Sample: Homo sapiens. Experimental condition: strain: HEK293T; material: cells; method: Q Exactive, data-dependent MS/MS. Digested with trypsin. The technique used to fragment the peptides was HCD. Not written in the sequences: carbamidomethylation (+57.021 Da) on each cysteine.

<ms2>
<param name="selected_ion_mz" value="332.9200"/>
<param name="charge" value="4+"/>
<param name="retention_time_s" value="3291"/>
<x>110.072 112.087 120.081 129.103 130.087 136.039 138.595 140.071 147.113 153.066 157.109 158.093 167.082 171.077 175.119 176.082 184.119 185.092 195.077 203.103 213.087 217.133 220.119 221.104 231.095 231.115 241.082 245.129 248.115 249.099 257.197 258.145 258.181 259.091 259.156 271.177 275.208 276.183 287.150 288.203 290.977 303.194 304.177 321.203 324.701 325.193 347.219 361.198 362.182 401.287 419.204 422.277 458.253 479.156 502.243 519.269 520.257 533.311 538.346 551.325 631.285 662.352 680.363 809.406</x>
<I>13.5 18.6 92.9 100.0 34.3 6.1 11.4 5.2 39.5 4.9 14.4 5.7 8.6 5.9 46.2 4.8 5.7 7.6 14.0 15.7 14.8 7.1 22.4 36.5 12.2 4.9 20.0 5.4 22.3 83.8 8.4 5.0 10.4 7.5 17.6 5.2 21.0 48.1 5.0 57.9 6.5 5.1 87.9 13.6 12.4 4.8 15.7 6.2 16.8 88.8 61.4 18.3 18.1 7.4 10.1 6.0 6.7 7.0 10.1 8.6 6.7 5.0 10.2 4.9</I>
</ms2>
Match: RFDTEEEFKK
Certainty: 0.90
Alternatives: n/a
Mods: none
Error: +7.6 ppm
Intensity explained: 46%
Species: Homo sapiens
Observed mass: 1327.651 Da
Fragment assignments: imm R-NH3 112.087, imm F 120.081, y1-H2O 129.103, y1-NH3 130.087, y1 147.113, y2-H2O 257.197, y2-NH3 258.181, y2 275.208, a2 276.183, b2-NH3 287.150, b2 304.177, b3 419.204, y3 422.277, b4-H2O 502.243, b4 520.257, y4-H2O 533.311, y4 551.325, b5-H2O 631.285, y5-H2O 662.352, y5 680.363, y6 809.406